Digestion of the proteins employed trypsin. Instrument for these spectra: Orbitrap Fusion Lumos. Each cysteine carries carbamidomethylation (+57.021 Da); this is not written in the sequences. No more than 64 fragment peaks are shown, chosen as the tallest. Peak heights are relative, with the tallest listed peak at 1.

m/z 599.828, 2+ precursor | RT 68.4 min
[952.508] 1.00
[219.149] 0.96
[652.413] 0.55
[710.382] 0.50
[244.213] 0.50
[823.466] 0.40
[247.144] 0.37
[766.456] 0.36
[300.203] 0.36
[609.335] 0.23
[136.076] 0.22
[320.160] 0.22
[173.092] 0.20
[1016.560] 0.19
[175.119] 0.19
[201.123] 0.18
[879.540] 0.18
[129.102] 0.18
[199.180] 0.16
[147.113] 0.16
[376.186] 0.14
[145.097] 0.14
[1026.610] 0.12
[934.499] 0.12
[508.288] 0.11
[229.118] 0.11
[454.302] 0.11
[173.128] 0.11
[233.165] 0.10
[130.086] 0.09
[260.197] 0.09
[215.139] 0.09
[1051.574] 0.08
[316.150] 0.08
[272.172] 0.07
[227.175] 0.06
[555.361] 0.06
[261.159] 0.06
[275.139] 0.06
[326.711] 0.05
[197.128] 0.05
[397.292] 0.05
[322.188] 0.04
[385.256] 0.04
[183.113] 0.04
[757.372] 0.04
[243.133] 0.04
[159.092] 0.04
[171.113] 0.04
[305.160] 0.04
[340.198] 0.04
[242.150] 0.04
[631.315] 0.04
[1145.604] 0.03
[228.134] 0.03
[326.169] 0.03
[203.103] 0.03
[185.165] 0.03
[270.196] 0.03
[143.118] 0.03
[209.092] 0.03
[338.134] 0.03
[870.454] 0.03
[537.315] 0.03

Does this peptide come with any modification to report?
No reportable modification.

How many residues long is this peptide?
It has 10 residues.

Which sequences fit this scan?
FVELTTSVFR
Estimated probability: 99%
Other candidates: none found

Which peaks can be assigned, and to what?
y1+ = 175.119, y2+ = 322.188, y4+ = 508.288, y5+ = 609.335, y6+ = 710.382, y7+ = 823.466, y8+ = 952.508, y9+ = 1051.574, b2+ = 247.144, b3+ = 376.186, y2-NH3+ = 305.160, y8-H2O+ = 934.499, a2+ = 219.149, internal-LT-H2O = 197.128, internal-VE-CO = 201.123, internal-TT = 203.103, internal-LT = 215.139, internal-VE = 229.118, internal-EL = 243.133
Apparently also in the isolation window: TAFINPGILPR/2 at m/z 599.85, with b2+ = 173.092, y2+ = 272.172, b3+ = 320.160, y3+ = 385.256, y5+ = 555.361, y6+ = 652.413, y7+ = 766.456, y8+ = 879.540, y9+ = 1026.610